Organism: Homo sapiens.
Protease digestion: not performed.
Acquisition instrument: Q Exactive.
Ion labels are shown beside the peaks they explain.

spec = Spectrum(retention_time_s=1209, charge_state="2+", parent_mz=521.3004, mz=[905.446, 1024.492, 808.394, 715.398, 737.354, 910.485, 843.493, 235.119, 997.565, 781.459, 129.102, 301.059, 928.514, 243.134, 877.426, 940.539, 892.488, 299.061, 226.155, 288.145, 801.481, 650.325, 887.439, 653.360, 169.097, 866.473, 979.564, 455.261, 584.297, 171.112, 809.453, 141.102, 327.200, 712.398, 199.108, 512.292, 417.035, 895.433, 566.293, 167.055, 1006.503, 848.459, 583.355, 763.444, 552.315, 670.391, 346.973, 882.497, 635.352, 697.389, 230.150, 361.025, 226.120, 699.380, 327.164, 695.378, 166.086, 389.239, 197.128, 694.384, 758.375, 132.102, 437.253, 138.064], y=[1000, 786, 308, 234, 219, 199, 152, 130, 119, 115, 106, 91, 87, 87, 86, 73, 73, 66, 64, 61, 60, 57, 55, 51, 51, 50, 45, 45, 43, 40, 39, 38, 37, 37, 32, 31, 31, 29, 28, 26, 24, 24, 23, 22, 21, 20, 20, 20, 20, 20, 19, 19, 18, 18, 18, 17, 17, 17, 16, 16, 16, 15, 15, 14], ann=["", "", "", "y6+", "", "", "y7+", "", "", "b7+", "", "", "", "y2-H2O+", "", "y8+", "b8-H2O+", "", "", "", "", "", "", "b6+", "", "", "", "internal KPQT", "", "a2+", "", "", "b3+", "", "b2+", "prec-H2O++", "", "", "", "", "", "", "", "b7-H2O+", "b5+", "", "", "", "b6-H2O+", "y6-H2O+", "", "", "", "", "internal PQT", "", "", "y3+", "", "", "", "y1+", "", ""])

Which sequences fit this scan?
TPKPQTKEL 0.99

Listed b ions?
b2, b3, b5, b6 and b7.

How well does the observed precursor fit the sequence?
The calculated m/z comes out at 521.3006, for an error of -0.3 ppm.

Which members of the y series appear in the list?
y1, y3, y6, y7 and y8.

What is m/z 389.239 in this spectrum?
m/z 389.239 is identified as y3+, representing the last 3 residues (KEL), charge 1+.